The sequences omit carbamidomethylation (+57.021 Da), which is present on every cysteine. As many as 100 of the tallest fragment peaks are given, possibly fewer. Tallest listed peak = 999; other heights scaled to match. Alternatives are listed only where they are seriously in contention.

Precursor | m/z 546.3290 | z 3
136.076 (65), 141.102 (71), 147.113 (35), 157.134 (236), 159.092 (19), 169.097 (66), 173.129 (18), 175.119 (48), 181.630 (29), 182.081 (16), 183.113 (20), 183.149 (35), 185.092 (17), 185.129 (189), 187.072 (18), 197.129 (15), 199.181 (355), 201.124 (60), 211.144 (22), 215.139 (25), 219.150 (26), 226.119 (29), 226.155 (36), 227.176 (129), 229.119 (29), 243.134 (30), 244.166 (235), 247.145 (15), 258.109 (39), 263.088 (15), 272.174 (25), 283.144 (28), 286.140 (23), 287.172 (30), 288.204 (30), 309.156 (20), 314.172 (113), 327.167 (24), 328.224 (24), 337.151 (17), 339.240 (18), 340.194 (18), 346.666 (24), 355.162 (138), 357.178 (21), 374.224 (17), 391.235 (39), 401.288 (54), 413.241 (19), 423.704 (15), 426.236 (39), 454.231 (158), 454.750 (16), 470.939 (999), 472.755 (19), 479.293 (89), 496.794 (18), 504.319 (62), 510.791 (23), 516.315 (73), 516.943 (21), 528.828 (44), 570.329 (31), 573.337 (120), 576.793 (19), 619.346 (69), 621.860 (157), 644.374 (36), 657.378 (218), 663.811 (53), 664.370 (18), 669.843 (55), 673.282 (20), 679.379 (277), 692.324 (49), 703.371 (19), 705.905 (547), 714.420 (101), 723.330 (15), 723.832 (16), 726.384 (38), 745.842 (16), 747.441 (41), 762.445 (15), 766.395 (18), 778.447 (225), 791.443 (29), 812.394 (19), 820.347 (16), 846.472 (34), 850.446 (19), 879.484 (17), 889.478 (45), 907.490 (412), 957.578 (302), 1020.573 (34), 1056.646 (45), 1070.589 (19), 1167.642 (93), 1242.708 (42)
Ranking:
* ILPAGEVPLKDIFPK (prob. 99%)
Chemical formula: C79H129N17O20
Share of listed intensity explained: 53%
Backbone bonds with an ion: 12 of 14
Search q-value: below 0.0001
Measured neutral mass: 1635.965 Da
Order not shown by the fragments: G5-E6, P8-L9
Annotated peaks:
ion	m/z
y1	147.113
a2	199.181
internal-PAG	226.119
y2-H2O	226.155
b2	227.176
y2	244.166
internal-AGE	258.109
internal-GEV	286.140
internal-PLK	339.240
internal-PAGE	355.162
internal-AGEV	357.178
y6++	374.224
y3	391.235
internal-PAGEV	454.231
y13+++	470.939
y8++	479.293
y4	504.319
y9++	528.828
y5	619.346
y11++	621.860
y12++	657.378
y13++	705.905
internal-PLKDIF	714.420
y6	747.441
y14++	762.445
y8	957.578
y9	1056.646
y11	1242.708
Probable second peptide in the scan: ALEVYDLIR (2+), giving y1 175.119, b2 185.129, y2 288.204, b3 314.172, y3 401.288, b4 413.241, y4 516.315, y5 679.379, y6 778.447, y7 907.490, y8 1020.573

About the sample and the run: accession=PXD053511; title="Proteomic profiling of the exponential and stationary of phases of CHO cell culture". Organism of origin: Cricetulus griseus. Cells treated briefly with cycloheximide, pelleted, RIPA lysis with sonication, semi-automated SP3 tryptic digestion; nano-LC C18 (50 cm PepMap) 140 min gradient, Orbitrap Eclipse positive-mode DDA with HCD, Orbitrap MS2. The sample: strain: CHO-K1GS (non-antibody producing); material: cell pellet; medium: CD FortiCHO with 4 mM L-glutamine; treatment: cycloheximide before harvest; dose: 100 µg/ml for 5 min; time: 96 h (exponential phase). Enzyme: trypsin. Fragment spectra were generated by HCD and measured on Orbitrap Eclipse.